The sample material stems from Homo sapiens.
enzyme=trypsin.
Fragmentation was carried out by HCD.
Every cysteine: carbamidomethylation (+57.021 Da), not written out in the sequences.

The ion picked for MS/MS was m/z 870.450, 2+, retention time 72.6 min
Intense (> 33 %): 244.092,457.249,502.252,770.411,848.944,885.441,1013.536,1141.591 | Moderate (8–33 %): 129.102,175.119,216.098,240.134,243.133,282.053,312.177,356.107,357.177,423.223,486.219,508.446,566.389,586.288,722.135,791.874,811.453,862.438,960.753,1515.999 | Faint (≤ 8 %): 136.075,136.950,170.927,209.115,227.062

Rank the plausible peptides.
[Carbamyl]-AELEIQKDALEPGQR
Chance of being right: 99%

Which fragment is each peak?
175.119 (y1) | 457.249 (y4) | 586.288 (y5) | 770.411 (y7) | 885.441 (y8) | 1013.536 (y9) | 1141.591 (y10) | 244.092 (b2) | 357.177 (b3) | 486.219 (b4) | 216.098 (a2) | 243.133 (internal EL)

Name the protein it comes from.
Adenine phosphoribosyltransferase (APRT, P07741), residues 108 to 122.

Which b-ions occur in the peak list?
b2, b3 and b4.

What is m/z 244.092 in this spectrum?
The ion b2 accounts for m/z 244.092: the first 2 residues (AE), charge 1+.